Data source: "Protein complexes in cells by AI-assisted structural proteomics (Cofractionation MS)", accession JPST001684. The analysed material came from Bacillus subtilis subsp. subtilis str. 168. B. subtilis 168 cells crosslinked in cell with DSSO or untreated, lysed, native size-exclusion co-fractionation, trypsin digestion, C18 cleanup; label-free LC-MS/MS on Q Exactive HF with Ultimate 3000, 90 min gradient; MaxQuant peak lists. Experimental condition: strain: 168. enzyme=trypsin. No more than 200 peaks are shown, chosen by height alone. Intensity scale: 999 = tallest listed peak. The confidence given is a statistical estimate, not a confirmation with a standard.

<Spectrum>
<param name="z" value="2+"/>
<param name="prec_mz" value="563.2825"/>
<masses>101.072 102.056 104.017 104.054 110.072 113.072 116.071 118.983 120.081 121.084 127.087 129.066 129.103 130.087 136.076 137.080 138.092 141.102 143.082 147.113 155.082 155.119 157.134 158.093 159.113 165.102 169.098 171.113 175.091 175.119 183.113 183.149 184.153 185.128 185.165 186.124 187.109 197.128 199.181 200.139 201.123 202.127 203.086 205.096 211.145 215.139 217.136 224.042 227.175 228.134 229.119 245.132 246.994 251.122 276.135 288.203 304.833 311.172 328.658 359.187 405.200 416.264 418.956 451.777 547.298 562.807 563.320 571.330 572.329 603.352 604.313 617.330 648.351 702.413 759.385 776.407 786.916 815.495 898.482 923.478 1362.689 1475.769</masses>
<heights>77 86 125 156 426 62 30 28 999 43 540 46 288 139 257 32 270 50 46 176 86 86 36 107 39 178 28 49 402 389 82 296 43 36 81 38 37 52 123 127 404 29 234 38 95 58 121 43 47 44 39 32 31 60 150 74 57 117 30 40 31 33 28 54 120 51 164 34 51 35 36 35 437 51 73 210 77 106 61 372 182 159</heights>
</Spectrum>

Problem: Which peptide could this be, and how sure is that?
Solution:
* AMFQTMQLR | confident, 99%

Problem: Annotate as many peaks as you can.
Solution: y1 175.119, y2 288.203, y3 416.264, y4 547.298, y5 648.351, y6 776.407, y7 923.478, b2 203.086, y1-NH3 158.093, y6-NH3 759.385, a2 175.091, immonium Q 101.072, immonium M 104.054, immonium F 120.081, immonium F isotope 121.084

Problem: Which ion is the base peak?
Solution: Peak m/z 120.081 -> immonium F: the immonium ion of phenylalanine.